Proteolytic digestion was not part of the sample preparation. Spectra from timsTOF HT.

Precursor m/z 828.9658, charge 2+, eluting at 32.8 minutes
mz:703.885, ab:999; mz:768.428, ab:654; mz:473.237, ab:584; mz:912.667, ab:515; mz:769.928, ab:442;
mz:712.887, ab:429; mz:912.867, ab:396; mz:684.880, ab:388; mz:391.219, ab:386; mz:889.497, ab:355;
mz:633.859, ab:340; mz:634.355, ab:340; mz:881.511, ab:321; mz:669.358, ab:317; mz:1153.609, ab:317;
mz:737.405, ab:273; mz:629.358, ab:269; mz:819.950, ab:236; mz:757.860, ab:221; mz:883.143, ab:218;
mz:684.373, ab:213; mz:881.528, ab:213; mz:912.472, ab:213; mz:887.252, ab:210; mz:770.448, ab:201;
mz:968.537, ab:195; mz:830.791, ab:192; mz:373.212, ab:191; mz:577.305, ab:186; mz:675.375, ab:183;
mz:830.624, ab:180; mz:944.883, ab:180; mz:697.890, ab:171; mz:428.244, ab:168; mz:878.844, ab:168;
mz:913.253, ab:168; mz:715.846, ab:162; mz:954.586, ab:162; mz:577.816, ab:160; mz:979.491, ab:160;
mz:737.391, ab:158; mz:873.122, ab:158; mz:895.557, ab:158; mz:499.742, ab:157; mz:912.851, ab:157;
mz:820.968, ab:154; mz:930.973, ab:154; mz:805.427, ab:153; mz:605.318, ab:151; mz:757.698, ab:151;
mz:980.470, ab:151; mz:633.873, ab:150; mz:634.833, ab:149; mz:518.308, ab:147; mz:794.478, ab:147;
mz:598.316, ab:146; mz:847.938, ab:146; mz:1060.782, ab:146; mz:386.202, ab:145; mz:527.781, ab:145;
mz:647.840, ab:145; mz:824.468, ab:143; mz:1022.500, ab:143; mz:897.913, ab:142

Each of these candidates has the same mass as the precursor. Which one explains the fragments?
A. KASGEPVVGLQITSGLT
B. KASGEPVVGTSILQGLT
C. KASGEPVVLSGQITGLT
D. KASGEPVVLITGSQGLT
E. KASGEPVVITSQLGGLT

Answer: C

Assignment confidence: 99%
Assignments: 703.885 [b15-H2O++] | 768.428 [b8] | 473.237 [b5] | 712.887 [b15++] | 391.219 [y4] | 889.497 [y9] | 633.859 [b13++] | 634.355 [b13++ iso1] | 881.511 [b9] | 669.358 [b7] | 1153.609 [b12] | 819.950 [precursor-H2O++] | 684.373 [b14++] | 968.537 [b10] | 373.212 [y4-H2O] | 577.305 [b12++] | 675.375 [b14-H2O++] | 386.202 [internal LSGQ]